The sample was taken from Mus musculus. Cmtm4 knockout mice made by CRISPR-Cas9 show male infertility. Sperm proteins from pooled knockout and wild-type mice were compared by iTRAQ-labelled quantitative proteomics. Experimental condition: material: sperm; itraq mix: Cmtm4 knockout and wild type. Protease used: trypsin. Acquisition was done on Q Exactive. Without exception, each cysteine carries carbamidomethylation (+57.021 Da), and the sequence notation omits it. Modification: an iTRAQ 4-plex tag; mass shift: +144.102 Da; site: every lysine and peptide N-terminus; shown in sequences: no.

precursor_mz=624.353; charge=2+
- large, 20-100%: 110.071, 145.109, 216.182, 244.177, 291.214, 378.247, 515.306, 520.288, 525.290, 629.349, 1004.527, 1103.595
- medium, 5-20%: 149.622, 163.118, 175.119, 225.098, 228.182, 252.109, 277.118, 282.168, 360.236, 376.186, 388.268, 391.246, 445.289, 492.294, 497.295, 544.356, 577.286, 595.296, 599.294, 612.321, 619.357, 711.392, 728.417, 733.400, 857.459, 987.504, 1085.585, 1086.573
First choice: VFEVNHSK (prob. 0.99)
Modifications: only the fixed ones
Chemical formula: C51[13C]6H90N14[15N]2O15
Monoisotopic mass: 1246.6914 Da
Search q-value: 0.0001
Observed mass: 1246.691 Da
Termini: one end was not made by the enzyme
Order not shown by the fragments: none
Interpreted peaks: y1 at 291.214; y2 at 378.247; y3 at 515.306; y4 at 629.349; y5 at 728.417; y6 at 857.459; y7 at 1004.527; b1 at 244.177; b2 at 391.246; b3 at 520.288; b4 at 619.357; b5 at 733.400; y2-H2O at 360.236; y3-H2O at 497.295; y4-NH3 at 612.321; y5-NH3 at 711.392; y7-NH3 at 987.504; a1 at 216.182; a3 at 492.294; internal HS at 225.098; internal NH at 252.109; internal FE at 277.118; internal FEV at 376.186; imm. H at 110.071; intact tag at 145.109